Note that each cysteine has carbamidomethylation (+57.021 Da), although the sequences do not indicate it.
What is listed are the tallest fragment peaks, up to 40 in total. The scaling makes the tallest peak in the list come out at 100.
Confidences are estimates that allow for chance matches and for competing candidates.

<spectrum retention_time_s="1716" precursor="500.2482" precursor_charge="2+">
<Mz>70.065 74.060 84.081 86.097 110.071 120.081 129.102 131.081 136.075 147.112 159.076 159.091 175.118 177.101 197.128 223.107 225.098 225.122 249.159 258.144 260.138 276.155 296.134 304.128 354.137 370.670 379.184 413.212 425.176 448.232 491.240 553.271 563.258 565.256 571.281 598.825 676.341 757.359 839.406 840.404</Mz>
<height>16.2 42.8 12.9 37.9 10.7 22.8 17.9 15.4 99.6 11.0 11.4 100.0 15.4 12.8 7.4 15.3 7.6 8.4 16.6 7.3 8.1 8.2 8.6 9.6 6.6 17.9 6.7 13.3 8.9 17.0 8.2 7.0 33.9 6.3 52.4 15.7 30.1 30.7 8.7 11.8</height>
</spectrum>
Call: [Formyl]-LTWASHEK
Probability correct: 0.85
Chemical formula: C45H66N12O14
Precursor mass error: -0.3 ppm
Explained intensity: 57%
Bond coverage: 5 of 7
Protein match: Protein S100-A9 (S100A9, P06702)
Taxon: Homo sapiens
Measured neutral mass: 998.482 Da
Assigned peaks: 74.060: immonium T, 84.081: immonium K-NH3, 86.097: immonium L/I, 110.071: immonium H, 129.102: y1-H2O, 131.081: int(AS-CO), 147.112: y1, 159.076: int(AS), 159.091: immonium W, 225.098: int(SH), 225.122: b2-H2O, 258.144: y2-H2O, 276.155: y2, 296.134: int(ASH), 354.137: int(SHE), 370.670: y6-NH3++, 379.184: y6++, 413.212: y3, 425.176: int(ASHE), 491.240: parent-H2O++, 553.271: y5-H2O, 571.281: y5, 757.359: y6

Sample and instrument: The sample was obtained from Homo sapiens. The sample: material: urine; time: within 72 hours of birth; extract: MStern Blotting tryptic digest. Peptides were generated by digestion with trypsin. The peptide ions were fragmented by HCD; the mass spectrometer was Q Exactive.